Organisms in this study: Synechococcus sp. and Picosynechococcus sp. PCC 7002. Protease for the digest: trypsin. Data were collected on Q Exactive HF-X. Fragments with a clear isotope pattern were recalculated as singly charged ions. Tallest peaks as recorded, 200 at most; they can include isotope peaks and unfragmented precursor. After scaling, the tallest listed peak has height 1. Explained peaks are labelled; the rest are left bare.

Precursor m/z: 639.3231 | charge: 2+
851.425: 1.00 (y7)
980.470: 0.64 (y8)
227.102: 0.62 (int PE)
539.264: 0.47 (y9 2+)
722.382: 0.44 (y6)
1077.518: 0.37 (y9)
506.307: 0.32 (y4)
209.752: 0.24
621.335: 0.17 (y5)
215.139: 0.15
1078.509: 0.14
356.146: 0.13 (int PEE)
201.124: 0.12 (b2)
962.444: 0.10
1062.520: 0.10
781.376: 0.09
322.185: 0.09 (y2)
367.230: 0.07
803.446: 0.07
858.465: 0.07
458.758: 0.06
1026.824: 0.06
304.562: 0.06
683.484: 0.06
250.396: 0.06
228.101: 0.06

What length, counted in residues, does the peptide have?
It has 11 residues.

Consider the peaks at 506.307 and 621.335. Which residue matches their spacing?
The gap amounts to 115.028; the matching residue is aspartate (D) at residue mass 115.027.

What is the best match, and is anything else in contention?
LSPEETDALFR
Probability: 99%
Lower-ranked matches: none

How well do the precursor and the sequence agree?
The expected m/z is 639.3222, making the error +1.3 ppm.

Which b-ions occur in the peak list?
b2.